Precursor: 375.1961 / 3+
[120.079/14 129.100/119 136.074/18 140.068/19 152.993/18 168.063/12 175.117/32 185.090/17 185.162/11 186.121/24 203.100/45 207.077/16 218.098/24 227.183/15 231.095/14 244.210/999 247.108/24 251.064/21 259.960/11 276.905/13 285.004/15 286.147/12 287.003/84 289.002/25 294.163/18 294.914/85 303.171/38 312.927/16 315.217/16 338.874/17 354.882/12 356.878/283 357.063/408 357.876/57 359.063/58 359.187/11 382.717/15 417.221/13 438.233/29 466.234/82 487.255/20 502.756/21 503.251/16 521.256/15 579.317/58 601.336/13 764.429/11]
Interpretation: TEEGKIYQR, 90%
Mass error: -0.4 ppm | Share of listed intensity explained: 13% | Backbone bonds with an ion: 6 of 8 | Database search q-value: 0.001 | From protein: Succinate dehydrogenase [ubiquinone] flavoprotein subunit 1, mitochondrial (SDH1-1, O82663) | Residues: 151-159 | Precursor neutral mass: 1122.566 Da
Fragment matches: 466.234 [y3], 579.317 [y4], 203.100 [a2], 303.171 [y2], 175.117 [y1], 438.233 [y7-H2O²⁺], 502.756 [y8-H2O²⁺], 136.074 [imm Y], 503.251 [y8-NH3²⁺], 382.717 [y6²⁺], 231.095 [b2], 286.147 [y2-NH3], 764.429 [y6]

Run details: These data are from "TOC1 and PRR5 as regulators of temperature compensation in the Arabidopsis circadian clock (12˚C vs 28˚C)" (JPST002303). The sample analysed here came from Arabidopsis thaliana. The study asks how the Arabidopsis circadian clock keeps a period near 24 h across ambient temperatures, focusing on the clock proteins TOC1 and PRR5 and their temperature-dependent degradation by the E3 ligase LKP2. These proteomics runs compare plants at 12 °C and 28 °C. Enzymatic digestion was performed using trypsin. The instrument in this experiment was Orbitrap Exploris 480; ions were fragmented by HCD.